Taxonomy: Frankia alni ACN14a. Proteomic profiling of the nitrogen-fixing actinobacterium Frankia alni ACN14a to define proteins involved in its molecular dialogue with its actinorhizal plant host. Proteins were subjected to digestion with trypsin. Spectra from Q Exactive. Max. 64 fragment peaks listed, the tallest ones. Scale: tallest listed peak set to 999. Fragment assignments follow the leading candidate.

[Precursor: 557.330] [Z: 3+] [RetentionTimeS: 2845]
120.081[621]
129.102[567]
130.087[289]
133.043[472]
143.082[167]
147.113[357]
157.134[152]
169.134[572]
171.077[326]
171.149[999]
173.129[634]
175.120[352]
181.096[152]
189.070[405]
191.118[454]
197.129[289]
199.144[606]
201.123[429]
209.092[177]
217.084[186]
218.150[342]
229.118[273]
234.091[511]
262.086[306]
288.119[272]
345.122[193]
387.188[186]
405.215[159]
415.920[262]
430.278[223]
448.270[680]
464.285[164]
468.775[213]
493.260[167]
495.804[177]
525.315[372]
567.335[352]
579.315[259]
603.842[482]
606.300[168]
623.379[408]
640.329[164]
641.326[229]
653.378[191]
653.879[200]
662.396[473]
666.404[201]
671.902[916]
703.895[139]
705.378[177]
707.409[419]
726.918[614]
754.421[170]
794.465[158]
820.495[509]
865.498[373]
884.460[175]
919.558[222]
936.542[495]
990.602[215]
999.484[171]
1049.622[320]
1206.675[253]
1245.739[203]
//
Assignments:
175.120: y1
430.278: y4
567.335: y5
666.404: y6
794.465: y7
865.498: y8
936.542: y9
468.775: y9++
1049.622: y10
525.315: y10++
1245.739: y12
623.379: y12++
671.902: y13++
448.270: y13+++
199.144: b2
171.149: a2
Matches:
  VVEPPVLAAQVHALAR (99%)
Mods: none
Chemical formula: C76H128N22O20
Intensity explained: 32%
From protein: Proteasome accessory factor C (FRAAL2881, Q0RLS9)
Species: Frankia alni
Observed mass: 1668.968 Da
Stretches of unproven order: P5-V6, A13-A15
Probable second peptide in the scan: C[Carbamidomethyl]TTVSEAVIKDFVAK, 3+, precursor 556.63. Ions: y1 147.113, y2 218.150, b2 262.086, y4 464.285, y5 579.315, y6 707.409, y7 820.495, y8 919.558, y9 990.602, y11 1206.675